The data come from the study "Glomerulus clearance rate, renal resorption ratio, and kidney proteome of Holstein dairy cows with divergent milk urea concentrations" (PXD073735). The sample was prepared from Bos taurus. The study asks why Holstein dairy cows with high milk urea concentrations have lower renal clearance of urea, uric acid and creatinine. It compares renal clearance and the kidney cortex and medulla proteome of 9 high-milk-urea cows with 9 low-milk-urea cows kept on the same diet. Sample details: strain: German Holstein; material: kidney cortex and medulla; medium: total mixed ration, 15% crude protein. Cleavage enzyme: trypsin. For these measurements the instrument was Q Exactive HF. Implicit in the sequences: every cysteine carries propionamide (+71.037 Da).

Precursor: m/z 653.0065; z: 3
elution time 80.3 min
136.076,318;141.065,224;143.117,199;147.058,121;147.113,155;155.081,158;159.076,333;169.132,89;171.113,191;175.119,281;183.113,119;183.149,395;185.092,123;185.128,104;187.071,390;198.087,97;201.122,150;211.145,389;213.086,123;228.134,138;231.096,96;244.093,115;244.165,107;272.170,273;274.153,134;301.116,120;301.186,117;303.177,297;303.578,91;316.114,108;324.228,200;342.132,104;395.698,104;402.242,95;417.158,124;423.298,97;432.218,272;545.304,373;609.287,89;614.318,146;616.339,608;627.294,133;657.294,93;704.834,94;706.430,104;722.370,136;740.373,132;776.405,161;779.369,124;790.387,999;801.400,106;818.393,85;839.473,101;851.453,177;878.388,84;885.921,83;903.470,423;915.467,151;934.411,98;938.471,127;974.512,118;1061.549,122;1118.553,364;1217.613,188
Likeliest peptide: GEETPIIVGSALCALEQR [high]
Mods: only the fixed ones
Elemental formula: C83H141N23O29S
Monoisotopic mass: 1955.9986 Da
Precursor mass error: -0.5 ppm
Cleavages seen: 15 of 17
Source protein: Elongation factor Tu, mitochondrial (TUFM, P49410)
Residues: 210-227
Peak annotations: 175.119: y1; 303.177: y2; 432.218: y3; 545.304: y4; 616.339: y5; 790.387: y6; 395.698: y6 2+; 903.470: y7; 974.512: y8; 1061.549: y9; 1118.553: y10; 1217.613: y11; 187.071: b2; 316.114: b3; 417.158: b4; 627.294: b6; 740.373: b7; 609.287: b6-H2O; 722.370: b7-H2O; 159.076: a2; 183.149: internal-PI-CO; 185.128: internal-AL; 211.145: internal-PI; 213.086: internal-ET-H2O; 231.096: internal-ET; 324.228: internal-PII; 423.298: internal-PIIV